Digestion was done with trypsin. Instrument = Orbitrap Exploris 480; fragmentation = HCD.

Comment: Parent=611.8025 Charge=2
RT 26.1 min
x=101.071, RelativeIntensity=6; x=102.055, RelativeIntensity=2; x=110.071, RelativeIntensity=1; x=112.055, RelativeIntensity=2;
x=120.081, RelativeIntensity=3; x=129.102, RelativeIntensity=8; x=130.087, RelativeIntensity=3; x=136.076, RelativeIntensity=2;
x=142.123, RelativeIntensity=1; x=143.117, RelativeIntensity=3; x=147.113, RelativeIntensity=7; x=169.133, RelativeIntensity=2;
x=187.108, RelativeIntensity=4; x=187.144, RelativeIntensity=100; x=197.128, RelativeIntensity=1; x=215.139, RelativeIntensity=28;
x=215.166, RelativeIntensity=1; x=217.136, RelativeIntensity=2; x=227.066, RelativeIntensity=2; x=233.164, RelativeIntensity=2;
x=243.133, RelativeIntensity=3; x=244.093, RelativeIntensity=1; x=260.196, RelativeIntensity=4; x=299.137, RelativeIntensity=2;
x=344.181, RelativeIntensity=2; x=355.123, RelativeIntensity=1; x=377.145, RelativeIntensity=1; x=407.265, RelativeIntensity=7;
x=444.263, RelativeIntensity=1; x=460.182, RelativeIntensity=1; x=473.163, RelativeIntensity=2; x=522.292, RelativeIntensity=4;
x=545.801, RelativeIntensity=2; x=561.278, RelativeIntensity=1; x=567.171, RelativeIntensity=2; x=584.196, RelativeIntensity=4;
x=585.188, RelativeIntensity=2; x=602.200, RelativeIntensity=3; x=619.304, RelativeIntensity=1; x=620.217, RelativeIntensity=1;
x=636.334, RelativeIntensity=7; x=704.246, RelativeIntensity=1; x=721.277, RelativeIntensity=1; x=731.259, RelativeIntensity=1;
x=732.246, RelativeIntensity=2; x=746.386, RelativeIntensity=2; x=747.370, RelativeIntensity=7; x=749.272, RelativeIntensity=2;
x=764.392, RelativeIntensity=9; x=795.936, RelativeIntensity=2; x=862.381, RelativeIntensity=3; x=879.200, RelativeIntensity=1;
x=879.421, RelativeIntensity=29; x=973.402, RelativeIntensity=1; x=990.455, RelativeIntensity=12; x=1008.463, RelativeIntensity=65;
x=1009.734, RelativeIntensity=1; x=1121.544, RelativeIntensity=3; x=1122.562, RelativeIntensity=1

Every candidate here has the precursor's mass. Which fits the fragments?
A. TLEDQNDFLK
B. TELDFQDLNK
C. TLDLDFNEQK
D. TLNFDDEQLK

The answer is TLEDQNDFLK, option A. Matches (b and y ions) = 12 for A, 6 for B, 5 for C and 6 for D.

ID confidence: confident, 99%
Interpreted peaks: 147.113 (y1 +K); 260.196 (y2 +L); 407.265 (y3 +F); 522.292 (y4 +D); 636.334 (y5 +N); 764.392 (y6 +Q); 879.421 (y7 +D); 1008.463 (y8 +E); 1121.544 (y9 +L); 561.278 (y9(2+)); 215.139 (b2 +TL); 344.181 (b3 +E); 129.102 (y1-H2O); 130.087 (y1-NH3); 619.304 (y5-NH3); 746.386 (y6-H2O); 747.370 (y6-NH3); 990.455 (y8-H2O); 197.128 (b2-H2O); 187.144 (a2); 243.133 (int. LE); 244.093 (int. DQ); 377.145 (int. NDF); 473.163 (int. DQND); 101.071 (Q immonium); 102.055 (E immonium); 120.081 (F immonium)